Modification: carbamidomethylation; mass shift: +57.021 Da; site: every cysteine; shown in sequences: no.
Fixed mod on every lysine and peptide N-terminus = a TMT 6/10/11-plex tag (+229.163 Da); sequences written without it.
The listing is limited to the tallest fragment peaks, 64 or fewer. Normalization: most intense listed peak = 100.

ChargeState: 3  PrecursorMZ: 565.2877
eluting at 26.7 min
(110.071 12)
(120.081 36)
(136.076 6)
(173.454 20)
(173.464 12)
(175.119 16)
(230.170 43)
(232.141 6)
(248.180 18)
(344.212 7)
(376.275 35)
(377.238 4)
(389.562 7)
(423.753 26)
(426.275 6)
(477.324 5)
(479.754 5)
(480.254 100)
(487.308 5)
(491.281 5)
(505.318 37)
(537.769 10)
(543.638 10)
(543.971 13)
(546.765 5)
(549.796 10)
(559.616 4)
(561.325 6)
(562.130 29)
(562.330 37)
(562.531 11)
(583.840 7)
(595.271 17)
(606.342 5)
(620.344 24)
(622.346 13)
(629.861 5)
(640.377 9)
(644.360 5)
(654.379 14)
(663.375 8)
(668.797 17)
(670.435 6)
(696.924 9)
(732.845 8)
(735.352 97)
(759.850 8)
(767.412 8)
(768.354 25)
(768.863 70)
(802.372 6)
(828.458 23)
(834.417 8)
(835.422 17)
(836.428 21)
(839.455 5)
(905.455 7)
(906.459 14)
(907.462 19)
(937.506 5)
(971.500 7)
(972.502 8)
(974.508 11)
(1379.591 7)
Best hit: NFEDVAFDEK + a sodium ion in place of a proton (+21.982 Da) (site open)
Est. probability: 90%
Protein: Protein disulfide-isomerase (P4HB, P07237) | Organism: Homo sapiens | Measured neutral mass: 1692.841 Da
Peaks accounted for: 120.081 [Imm-F] | 230.170 [tag ion] | 344.212 [b1+] | 376.275 [y1+] | 480.254 [y6++] | 487.308 [y2-H2O+] | 491.281 [b2+] | 505.318 [y2+] | 537.769 [y7++] | 559.616 [p-NH3+++] | 735.352 [b4+] | 834.417 [b5+] | 905.455 [b6+]

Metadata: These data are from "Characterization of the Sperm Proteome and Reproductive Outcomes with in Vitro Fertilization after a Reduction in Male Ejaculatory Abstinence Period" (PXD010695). The sample material stems from Homo sapiens. The sample: material: sperm from semen; clinical group: normal. The proteins had been digested by trypsin. The measurements used Orbitrap Fusion as the mass spectrometer and HCD for fragmentation.